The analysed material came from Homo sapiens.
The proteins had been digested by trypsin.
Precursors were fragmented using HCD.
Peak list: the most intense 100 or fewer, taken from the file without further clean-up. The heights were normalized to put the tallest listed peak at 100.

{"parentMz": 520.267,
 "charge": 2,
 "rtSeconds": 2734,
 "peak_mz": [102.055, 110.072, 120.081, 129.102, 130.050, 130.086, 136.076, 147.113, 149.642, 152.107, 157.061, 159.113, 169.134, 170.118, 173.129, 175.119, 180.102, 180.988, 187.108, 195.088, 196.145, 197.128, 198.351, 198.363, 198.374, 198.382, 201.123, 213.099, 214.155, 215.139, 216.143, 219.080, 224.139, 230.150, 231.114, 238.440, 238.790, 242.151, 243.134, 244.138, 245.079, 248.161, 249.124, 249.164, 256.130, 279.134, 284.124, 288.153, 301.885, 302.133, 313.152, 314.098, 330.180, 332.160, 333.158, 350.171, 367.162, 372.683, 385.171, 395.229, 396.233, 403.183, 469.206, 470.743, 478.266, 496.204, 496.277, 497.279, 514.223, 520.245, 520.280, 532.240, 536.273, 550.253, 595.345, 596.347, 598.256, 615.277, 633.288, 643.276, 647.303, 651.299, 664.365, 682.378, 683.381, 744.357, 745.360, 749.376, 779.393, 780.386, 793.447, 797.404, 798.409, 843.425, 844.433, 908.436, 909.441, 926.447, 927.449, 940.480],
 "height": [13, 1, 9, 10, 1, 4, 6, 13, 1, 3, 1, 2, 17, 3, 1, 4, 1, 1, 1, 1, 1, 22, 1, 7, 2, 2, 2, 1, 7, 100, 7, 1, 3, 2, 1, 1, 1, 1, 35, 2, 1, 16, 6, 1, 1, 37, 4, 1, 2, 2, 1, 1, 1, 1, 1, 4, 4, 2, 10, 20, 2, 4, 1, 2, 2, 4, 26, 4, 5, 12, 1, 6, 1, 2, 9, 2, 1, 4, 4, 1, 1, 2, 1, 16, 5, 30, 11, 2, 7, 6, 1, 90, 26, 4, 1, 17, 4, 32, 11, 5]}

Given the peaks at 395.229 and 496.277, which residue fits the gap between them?
With a residue mass of 101.048, threonine (T) matches the gap of 101.048.

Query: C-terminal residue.
It is lysine (K).

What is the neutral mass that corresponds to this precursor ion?
First m/z − 1.00728, then × 2: 1038.519 Da.

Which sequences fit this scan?
LEN(+0.98)SVTFTK
Confidence: 99%

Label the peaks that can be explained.
Imm-E at 102.06, Imm-F at 120.08, y1-H2O at 129.10, y1-NH3 at 130.09, y1 at 147.11, SV-CO internal at 159.11, VT-CO internal at 173.13, SV internal at 187.11, VT internal at 201.12, a2 at 215.14, a2 iso1 at 216.14, y2-H2O at 230.15, TF-H2O internal at 231.11, b2 at 243.13, b2 iso1 at 244.14, EN(+0.98) internal at 245.08, y2 at 248.16, TF internal at 249.12, y2 iso1 at 249.16, N(+0.98)SV-H2O internal at 284.12, SVT internal at 288.15, N(+0.98)SV internal at 302.13, TFT-H2O internal at 332.16, TFT internal at 350.17, y3 at 395.23, y3 iso1 at 396.23, N(+0.98)SVT internal at 403.18, y4-H2O at 478.27, y4 at 496.28, y4 iso1 at 497.28, y5 at 595.35, y5 iso1 at 596.35, y6-H2O at 664.37, y6 at 682.38, y6 iso1 at 683.38, y7-H2O at 779.39, y7 at 797.40, y7 iso1 at 798.41, y8-H2O at 908.44, y8-H2O iso1 at 909.44, y8 at 926.45, y8 iso1 at 927.45

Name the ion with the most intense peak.
The peak at m/z 215.139 is assigned to a2, which represents the first 2 residues (LE), charge 1+, minus CO.

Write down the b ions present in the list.
b2.